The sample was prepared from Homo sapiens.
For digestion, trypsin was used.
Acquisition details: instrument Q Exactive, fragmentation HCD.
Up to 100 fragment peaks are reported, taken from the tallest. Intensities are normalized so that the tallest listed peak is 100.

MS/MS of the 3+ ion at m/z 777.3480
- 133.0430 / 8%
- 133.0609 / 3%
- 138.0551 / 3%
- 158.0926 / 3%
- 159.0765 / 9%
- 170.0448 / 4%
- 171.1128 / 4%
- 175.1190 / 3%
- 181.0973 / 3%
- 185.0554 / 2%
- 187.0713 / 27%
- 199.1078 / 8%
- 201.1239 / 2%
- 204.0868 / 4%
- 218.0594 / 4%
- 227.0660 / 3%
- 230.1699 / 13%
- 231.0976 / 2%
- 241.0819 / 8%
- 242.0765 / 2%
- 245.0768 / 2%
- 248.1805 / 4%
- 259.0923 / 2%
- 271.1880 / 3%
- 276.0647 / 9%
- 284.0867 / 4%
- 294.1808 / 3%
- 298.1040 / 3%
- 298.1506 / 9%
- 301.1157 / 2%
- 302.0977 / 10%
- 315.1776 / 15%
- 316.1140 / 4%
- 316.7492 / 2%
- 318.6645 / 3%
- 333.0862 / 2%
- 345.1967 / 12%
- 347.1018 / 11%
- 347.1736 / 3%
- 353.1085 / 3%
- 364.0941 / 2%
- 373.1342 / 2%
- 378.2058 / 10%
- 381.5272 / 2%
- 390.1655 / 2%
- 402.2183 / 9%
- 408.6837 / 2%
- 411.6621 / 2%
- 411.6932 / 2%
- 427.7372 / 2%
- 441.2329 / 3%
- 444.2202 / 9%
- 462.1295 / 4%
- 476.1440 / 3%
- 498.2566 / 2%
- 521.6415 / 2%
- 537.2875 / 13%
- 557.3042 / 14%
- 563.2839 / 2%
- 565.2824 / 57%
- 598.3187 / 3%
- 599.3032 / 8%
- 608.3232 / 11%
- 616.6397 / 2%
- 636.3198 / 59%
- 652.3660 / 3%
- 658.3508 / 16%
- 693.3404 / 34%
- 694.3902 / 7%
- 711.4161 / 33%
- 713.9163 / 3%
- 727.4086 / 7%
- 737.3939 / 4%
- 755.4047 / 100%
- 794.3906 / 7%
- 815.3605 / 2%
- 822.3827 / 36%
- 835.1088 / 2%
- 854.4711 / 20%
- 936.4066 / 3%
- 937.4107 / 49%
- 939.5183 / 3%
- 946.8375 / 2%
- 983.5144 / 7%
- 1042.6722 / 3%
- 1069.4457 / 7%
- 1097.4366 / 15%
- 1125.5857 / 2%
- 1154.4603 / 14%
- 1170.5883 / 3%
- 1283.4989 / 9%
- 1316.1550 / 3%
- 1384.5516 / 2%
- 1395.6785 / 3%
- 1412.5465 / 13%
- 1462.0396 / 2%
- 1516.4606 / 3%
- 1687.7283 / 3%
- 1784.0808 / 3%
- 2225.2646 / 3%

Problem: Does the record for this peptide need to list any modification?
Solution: Yes, namely a TMT 6/10/11-plex tag on the N-terminus, carbamidomethylation on C8 and oxidation on M18.

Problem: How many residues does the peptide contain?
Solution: The peptide has 19 residues.

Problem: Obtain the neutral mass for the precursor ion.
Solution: From (m/z − 1.00728) × 3 we get 2329.022 Da.

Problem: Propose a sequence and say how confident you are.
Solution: [TMT6plex]-DGYAGEDC[Carbamidomethyl]GEEVPTIEGM[Oxidation]R
Certainty: 90%

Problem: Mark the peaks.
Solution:
| m/z | ion |
|---|---|
| 133.0430 | imm(C(cam)) |
| 158.0926 | y1-17 |
| 175.1190 | y1 |
| 230.1699 | tag ion |
| 284.0867 | internal GED-18 |
| 298.1040 | internal GEE-18 |
| 302.0977 | internal GED |
| 315.1776 | y3-64 |
| 316.1140 | internal GEE |
| 333.0862 | internal DC[Carbamidomethyl]G |
| 345.1967 | b1 |
| 347.1018 | internal C[Carbamidomethyl]GE |
| 373.1342 | internal AGED |
| 402.2183 | b2 |
| 441.2329 | internal PTIE |
| 444.2202 | y4-64 |
| 462.1295 | internal GEDC[Carbamidomethyl] |
| 476.1440 | internal C[Carbamidomethyl]GEE |
| 498.2566 | internal PTIEG |
| 537.2875 | a3 |
| 557.3042 | y5-64 |
| 565.2824 | b3 |
| 608.3232 | a4 |
| 636.3198 | b4 |
| 658.3508 | y6-64 |
| 693.3404 | b5 |
| 755.4047 | y7-64 |
| 794.3906 | a6 |
| 822.3827 | b6 |
| 854.4711 | y8-64 |
| 937.4107 | b7 |
| 983.5144 | y9-64 |
| 1069.4457 | a8 |
| 1097.4366 | b8 |
| 1154.4603 | b9 |
| 1283.4989 | b10 |
| 1384.5516 | a11 |
| 1412.5465 | b11 |

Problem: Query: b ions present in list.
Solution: b1, b2, b3, b4, b5, b6, b7, b8, b9, b10 and b11.